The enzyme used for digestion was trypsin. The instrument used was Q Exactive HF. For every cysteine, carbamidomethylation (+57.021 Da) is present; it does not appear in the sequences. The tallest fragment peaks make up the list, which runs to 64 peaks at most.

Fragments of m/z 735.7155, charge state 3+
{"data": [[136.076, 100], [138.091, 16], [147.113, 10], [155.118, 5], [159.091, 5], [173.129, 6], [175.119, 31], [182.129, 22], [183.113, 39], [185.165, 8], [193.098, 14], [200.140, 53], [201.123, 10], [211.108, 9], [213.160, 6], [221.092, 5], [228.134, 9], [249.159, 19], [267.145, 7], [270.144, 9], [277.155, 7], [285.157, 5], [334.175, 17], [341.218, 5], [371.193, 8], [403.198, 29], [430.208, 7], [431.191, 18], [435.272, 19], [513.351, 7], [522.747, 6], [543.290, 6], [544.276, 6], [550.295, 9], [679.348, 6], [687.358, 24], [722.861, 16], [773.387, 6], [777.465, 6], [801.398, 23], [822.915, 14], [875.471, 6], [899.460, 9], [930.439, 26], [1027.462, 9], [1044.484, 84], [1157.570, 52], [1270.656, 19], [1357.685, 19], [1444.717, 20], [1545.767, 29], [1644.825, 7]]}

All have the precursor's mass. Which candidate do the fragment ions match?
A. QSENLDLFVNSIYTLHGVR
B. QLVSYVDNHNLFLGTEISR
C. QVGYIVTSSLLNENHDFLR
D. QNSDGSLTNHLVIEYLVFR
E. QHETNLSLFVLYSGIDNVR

C.

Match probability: 99%
Ions assigned:
y1 +R	175.119
y3 +FL	435.272
y4 +D	550.295
y5 +H	687.358
y6 +N	801.398
y7 +E	930.439
y8 +N	1044.484
y8^2	522.747
y9 +L	1157.570
y10 +L	1270.656
y11 +S	1357.685
y11^2	679.348
y12 +S	1444.717
y12^2	722.861
y13 +T	1545.767
y13^2	773.387
y14 +V	1644.825
y14^2	822.915
b2 +QV	228.134
b3 +G	285.157
y8-NH3	1027.462
b2-NH3	211.108
b3-H2O	267.145
b4-H2O	430.208
b4-NH3	431.191
b5-H2O	543.290
b5-NH3	544.276
a2	200.140
int VT-CO	173.129
int VT-H2O	183.113
int IV-CO	185.165
int GY-CO	193.098
int VT	201.123
int IV	213.160
int GY	221.092
int YI-CO	249.159
int YI	277.155
int GYI	334.175
int LLN	341.218
immonium Y	136.076